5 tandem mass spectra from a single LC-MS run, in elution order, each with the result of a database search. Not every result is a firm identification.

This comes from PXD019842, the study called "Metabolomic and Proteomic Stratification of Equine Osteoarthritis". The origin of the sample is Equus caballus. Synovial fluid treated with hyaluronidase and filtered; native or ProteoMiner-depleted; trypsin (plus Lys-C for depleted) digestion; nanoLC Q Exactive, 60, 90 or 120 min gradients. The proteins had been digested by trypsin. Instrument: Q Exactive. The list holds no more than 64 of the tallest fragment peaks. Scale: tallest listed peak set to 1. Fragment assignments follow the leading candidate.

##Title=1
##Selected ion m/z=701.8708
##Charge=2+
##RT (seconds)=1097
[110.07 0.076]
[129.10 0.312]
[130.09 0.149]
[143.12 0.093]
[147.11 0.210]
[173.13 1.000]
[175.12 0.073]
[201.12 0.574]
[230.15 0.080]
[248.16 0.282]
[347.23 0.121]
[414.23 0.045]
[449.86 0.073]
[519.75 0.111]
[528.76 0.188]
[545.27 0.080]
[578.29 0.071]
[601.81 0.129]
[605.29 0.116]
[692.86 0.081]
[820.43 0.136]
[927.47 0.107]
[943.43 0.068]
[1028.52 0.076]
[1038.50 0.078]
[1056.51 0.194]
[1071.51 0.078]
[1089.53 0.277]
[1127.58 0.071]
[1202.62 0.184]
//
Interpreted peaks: y1 +K = 147.11, y2 +T = 248.16, y3 +V = 347.23, y10 = 1089.53, y10²⁺ = 545.27, y11 +I = 1202.62, y11²⁺ = 601.81, b2 +TV = 201.12, b6 = 605.29, b9 +GHK = 927.47, b10 +E = 1056.51, b10²⁺ = 528.76, b11²⁺ +V = 578.29, y1-H2O = 129.10, y1-NH3 = 130.09, y2-H2O = 230.15, y10-H2O = 1071.51, b10-H2O = 1038.50, b10-H2O²⁺ = 519.75, a2 = 173.13, a10 = 1028.52, precursor-H2O²⁺ = 692.86, immonium H = 110.07
Call: TVIGPDGHKEVTK and a sodium ion in place of a proton (+21.982 Da), position not fixed by the fragments
Estimated confidence: 0.90

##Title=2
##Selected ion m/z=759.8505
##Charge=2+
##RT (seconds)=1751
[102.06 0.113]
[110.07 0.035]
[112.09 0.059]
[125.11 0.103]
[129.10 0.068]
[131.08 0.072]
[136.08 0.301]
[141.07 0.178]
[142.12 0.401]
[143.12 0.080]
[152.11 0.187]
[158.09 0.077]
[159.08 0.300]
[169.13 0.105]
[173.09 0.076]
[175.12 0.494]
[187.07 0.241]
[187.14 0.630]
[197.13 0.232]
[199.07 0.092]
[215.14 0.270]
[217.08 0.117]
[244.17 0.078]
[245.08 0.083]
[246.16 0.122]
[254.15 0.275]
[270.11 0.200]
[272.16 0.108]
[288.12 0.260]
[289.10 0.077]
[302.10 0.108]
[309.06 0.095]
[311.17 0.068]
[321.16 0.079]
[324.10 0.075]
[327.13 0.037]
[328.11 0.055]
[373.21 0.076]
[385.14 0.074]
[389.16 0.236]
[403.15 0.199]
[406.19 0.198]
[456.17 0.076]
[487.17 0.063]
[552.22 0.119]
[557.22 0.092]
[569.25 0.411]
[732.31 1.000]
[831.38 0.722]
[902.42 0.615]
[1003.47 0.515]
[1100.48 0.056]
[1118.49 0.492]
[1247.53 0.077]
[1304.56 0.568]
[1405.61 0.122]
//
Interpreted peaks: y1 +R = 175.12, y2 +A = 246.16, y3 +C[+57.0215] = 406.19, y4 +Y = 569.25, y5 +Y = 732.31, y6 +V = 831.38, y7 +A = 902.42, y8 +T = 1003.47, y9 +D = 1118.49, y10 +E = 1247.53, y11 +G = 1304.56, y12 +T = 1405.61, b2 +LT = 215.14, b3 +G = 272.16, y1-NH3 = 158.09, y3-NH3 = 389.16, y4-NH3 = 552.22, y9-H2O = 1100.48, b2-H2O = 197.13, b3-H2O = 254.15, a2 = 187.14, a3 = 244.17, internal-TG-CO = 131.08, internal-TG-H2O = 141.07, internal-TG = 159.08, internal-TA = 173.09, internal-GE = 187.07, internal-DT-H2O = 199.07, internal-DT = 217.08, internal-ED = 245.08, internal-TGE-H2O = 270.11, internal-TGE = 288.12, internal-GED = 302.10, internal-YC[+57.0215] = 324.10, internal-YY = 327.13, internal-TGED = 403.15, internal-YYC[+57.0215] = 487.17, immonium E = 102.06, immonium R-NH3 = 112.09, immonium Y = 136.08
Call: LTGEDTAVYYC[+57.0215]AR
Estimated confidence: 0.99

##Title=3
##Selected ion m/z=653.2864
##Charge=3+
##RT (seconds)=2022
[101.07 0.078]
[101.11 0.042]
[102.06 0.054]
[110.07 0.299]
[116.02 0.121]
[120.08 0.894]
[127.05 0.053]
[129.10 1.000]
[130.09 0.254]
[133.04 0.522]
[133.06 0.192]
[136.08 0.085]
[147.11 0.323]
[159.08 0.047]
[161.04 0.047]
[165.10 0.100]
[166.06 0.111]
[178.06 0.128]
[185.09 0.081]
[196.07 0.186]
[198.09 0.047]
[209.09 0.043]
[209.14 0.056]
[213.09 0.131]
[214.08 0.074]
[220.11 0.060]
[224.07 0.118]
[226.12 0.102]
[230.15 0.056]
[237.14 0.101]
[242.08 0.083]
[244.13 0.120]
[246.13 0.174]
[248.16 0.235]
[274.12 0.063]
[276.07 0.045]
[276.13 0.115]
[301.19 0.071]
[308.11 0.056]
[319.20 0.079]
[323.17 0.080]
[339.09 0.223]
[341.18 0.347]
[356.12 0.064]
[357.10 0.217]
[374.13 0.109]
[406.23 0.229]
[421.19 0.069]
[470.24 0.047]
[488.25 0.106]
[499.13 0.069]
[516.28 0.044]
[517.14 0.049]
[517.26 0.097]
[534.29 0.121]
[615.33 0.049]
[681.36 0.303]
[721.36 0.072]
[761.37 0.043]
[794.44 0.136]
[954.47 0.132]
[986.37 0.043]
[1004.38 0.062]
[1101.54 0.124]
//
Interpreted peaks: y1 +K = 147.11, y2 +T = 248.16, y3 +A = 319.20, y4 +S = 406.23, y5 +Q = 534.29, y6 +F = 681.36, y6²⁺ = 341.18, y7 +L = 794.44, y8 +C[+57.0215] = 954.47, y9 +F = 1101.54, y10²⁺ +K = 615.33, y12²⁺ +PD = 721.36, b3 +N[-17.0265]GS = 242.08, b4 +D = 357.10, b5 +C[+57.0215] = 517.14, b9 = 1004.38, y1-H2O = 129.10, y1-NH3 = 130.09, y2-H2O = 230.15, y3-H2O = 301.19, y5-H2O = 516.28, y5-NH3 = 517.26, b3-H2O = 224.07, b4-H2O = 339.09, b5-H2O = 499.13, b9-H2O = 986.37, a2 = 127.05, a3 = 214.08, internal-SA = 159.08, internal-PD-CO = 185.09, internal-PD = 213.09, internal-DK = 244.13, internal-C[+57.0215]L-CO = 246.13, internal-C[+57.0215]L = 274.12, internal-DC[+57.0215] = 276.07, internal-FQ = 276.13, internal-FC[+57.0215] = 308.11, internal-FC[+57.0215]L = 421.19, internal-PDKF = 488.25, internal-PDKFC[+57.0215]L = 761.37, immonium Q = 101.07, immonium K = 101.11, immonium F = 120.08, immonium C(cam) = 133.04
Call: N[-17.0265]GSDC[+57.0215]PDKFC[+57.0215]LFQSATK
Estimated confidence: 0.70

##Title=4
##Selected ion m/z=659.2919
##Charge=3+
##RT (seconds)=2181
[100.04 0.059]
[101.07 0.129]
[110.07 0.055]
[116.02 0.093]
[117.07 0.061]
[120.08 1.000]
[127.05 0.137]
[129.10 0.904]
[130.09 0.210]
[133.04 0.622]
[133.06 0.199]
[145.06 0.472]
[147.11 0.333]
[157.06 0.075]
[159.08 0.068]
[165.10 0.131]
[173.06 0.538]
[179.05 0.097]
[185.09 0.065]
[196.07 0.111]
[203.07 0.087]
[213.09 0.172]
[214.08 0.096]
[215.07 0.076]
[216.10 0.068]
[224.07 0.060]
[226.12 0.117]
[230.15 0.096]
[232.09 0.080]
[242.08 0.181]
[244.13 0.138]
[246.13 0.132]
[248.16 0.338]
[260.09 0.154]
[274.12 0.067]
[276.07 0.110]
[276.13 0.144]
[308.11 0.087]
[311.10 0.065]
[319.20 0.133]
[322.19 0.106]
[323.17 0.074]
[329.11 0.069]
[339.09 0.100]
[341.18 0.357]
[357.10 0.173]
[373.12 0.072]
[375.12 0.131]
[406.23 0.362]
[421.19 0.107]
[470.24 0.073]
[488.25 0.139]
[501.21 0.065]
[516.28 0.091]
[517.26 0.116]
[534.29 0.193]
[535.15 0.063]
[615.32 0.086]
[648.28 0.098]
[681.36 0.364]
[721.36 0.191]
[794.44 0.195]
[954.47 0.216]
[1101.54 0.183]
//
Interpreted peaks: y1 +K = 147.11, y2 +T = 248.16, y3 +A = 319.20, y4 +S = 406.23, y5 +Q = 534.29, y6 +F = 681.36, y6²⁺ = 341.18, y7 +L = 794.44, y8 +C[+57.0215] = 954.47, y9 +F = 1101.54, y10²⁺ +K = 615.32, y12²⁺ +PD = 721.36, b2 +N[+0.9840]G = 173.06, b3 +S = 260.09, b4 +D = 375.12, b5 +C[+57.0215] = 535.15, y1-H2O = 129.10, y1-NH3 = 130.09, y2-H2O = 230.15, y5-H2O = 516.28, y5-NH3 = 517.26, b3-H2O = 242.08, b4-H2O = 357.10, a2 = 145.06, a3 = 232.09, internal-SA = 159.08, internal-PD-CO = 185.09, internal-SD = 203.07, internal-PD = 213.09, internal-QS = 216.10, internal-DK = 244.13, internal-C[+57.0215]L-CO = 246.13, internal-C[+57.0215]L = 274.12, internal-DC[+57.0215] = 276.07, internal-FQ = 276.13, internal-FC[+57.0215] = 308.11, internal-DC[+57.0215]P = 373.12, internal-FC[+57.0215]L = 421.19, internal-PDKF = 488.25, internal-C[+57.0215]PDK = 501.21, internal-PDKFC[+57.0215] = 648.28, immonium Q = 101.07, immonium F = 120.08, immonium C(cam) = 133.04
Call: N[+0.9840]GSDC[+57.0215]PDKFC[+57.0215]LFQSATK
Estimated confidence: 0.99

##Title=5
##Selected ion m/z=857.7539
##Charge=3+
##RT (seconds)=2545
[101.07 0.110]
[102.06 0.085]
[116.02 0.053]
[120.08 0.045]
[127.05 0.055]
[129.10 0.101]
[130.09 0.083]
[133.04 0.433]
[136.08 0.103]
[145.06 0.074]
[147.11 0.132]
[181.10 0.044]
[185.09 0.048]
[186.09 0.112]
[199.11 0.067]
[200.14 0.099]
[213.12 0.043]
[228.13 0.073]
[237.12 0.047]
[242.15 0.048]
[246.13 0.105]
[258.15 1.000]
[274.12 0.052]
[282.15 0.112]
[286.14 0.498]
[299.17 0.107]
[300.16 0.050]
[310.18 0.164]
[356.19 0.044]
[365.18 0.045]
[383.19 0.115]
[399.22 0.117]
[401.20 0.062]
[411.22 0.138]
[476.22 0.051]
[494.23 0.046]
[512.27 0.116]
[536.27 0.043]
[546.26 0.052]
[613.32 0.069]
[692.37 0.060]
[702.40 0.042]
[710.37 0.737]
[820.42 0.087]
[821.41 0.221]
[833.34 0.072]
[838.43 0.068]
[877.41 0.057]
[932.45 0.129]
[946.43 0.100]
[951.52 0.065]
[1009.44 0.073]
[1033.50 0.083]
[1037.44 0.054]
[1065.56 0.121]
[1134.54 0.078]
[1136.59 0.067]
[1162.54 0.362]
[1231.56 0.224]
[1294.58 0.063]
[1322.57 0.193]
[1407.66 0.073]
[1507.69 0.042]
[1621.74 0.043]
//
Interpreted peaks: y1 +K = 147.11, y2 +Y = 310.18, y3 +T = 411.22, y4 +T = 512.27, y5 +T = 613.32, y6 +P = 710.37, y7 +Q = 838.43, y8 +L = 951.52, y9 +N = 1065.56, y10 +A = 1136.59, b2 +[+57.0215]-DL = 286.14, b3 +L = 399.22, b5 +FR = 702.40, b7 +DD = 932.45, b8 +T = 1033.50, b9 +E = 1162.54, b10 +C[+57.0215] = 1322.57, y1-H2O = 129.10, y1-NH3 = 130.09, y6-H2O = 692.37, y7-H2O = 820.42, y7-NH3 = 821.41, a1 = 145.06, a2 = 258.15, a9 = 1134.54, a10 = 1294.58, internal-PT-H2O = 181.10, internal-AN = 186.09, internal-PT = 199.11, internal-NL-CO = 200.14, internal-NL = 228.13, internal-LQ = 242.15, internal-C[+57.0215]L-CO = 246.13, internal-C[+57.0215]L = 274.12, internal-PTT-H2O = 282.15, internal-LAN = 299.17, internal-PTT = 300.16, internal-NLQ = 356.19, internal-PTTT = 401.20, immonium Q = 101.07, immonium E = 102.06, immonium F = 120.08, immonium C(cam) = 133.04, immonium Y = 136.08
Call: [+57.0215]-DLLFRDDTEC[+57.0215]LANLQPTTTYK
Estimated confidence: 0.65
Other candidates: D[+57.0215]LLFRDDTEC[+57.0215]LANLQPTTTYK (confidence 0.05)
Too few site-determining ions to place the modification firmly.